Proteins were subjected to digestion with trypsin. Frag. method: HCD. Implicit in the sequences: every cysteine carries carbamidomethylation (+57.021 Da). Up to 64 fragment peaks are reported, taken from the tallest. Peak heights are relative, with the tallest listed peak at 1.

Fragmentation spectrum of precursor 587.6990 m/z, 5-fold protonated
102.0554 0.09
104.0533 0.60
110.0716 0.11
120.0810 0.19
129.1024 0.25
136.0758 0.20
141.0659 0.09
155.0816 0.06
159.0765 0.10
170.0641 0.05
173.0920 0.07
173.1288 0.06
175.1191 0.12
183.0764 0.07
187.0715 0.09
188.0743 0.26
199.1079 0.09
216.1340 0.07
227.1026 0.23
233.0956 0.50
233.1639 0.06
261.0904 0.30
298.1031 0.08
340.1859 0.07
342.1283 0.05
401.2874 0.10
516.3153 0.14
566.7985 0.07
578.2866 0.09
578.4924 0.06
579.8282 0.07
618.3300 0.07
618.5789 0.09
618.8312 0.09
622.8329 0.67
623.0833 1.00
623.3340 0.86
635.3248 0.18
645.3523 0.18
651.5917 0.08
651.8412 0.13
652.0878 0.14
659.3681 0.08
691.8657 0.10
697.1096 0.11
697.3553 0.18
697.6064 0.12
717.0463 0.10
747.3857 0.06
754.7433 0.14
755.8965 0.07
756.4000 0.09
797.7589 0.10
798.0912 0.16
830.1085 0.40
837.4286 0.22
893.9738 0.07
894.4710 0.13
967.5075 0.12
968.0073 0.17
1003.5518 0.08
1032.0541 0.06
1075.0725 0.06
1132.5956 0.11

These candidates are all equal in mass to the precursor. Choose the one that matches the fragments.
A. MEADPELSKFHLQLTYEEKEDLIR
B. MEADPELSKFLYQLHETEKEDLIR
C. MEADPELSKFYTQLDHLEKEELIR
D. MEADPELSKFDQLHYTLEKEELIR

MEADPELSKFLYQLHETEKEDLIR, candidate B.

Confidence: 99%
Peak labels:
102.0554: imm E
104.0533: imm M
110.0716: imm H
120.0810: imm F
136.0758: imm Y
159.0765: internal-AD-CO
175.1191: y1
187.0715: internal-AD
199.1079: internal-PE-CO
216.1340: internal-SK
227.1026: internal-PE
233.0956: a2
261.0904: b2
340.1859: internal-PEL
342.1283: internal-DPE
401.2874: y3
516.3153: y4
566.7985: y9^2
635.3248: y10^2
645.3523: y5
691.8657: y11^2
717.0463: y17^3
747.3857: y12-NH3^2
754.7433: y18^3
755.8965: y12^2
756.4000: y12^2 isotope
797.7589: y19^3
798.0912: y19^3 isotope
830.1085: y20^3
837.4286: y13^2
893.9738: y14^2
894.4710: y14^2 isotope
967.5075: y15^2
968.0073: y15^2 isotope
1003.5518: y8
1075.0725: y17^2
1132.5956: y9